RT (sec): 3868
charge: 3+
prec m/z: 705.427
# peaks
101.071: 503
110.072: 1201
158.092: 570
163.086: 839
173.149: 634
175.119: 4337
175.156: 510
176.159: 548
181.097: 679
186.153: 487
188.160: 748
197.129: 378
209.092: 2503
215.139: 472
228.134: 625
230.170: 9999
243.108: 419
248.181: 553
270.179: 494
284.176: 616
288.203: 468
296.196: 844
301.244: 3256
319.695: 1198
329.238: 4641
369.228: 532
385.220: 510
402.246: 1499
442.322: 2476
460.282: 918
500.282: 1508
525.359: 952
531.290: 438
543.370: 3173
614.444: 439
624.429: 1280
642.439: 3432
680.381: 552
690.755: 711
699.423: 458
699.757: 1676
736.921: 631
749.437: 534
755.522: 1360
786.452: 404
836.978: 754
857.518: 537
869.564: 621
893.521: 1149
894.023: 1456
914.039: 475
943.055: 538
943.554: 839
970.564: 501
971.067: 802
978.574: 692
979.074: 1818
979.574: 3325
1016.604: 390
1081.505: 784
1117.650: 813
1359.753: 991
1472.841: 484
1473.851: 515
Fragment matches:
101.071,immonium Q
158.092,y1-NH3
175.119,y1
197.129,int(LT-H2O)
215.139,int(LT)
228.134,int(IN)
230.170,intact tag
243.108,int(NQ)
288.203,y2
301.244,a1
329.238,b1
385.220,y3-NH3
402.246,y3
442.322,b2
525.359,b3-H2O
531.290,y4
543.370,b3
614.444,a4
624.429,b4-H2O
642.439,b4
680.381,y9++
699.423,precursor-H2O+++
699.757,precursor-NH3+++
736.921,y10++
755.522,b5
786.452,y11++
836.978,y12++
869.564,b6
893.521,y13++
894.023,y13++ M+1
914.039,b12++
1016.604,y6
1117.650,y7
1359.753,y9
1472.841,y10
1473.851,y10 M+1
Peptide call: (tmt)-VLTVINQTQK(tmt)ENLR, probability 99%
Modified residues: a TMT 6/10/11-plex tag on the N-terminus and a TMT 6/10/11-plex tag on K10
Chemical formula: C87[13C]8H166N24[15N]2O27
Intensity explained: 67%
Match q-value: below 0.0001
Residues whose order the peaks leave open: Q9-K10

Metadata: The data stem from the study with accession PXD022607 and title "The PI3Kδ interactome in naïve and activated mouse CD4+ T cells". Species of origin: Mus musculus. Protein cleavage by trypsin. Precursors were fragmented using HCD; instrument: Q Exactive Plus.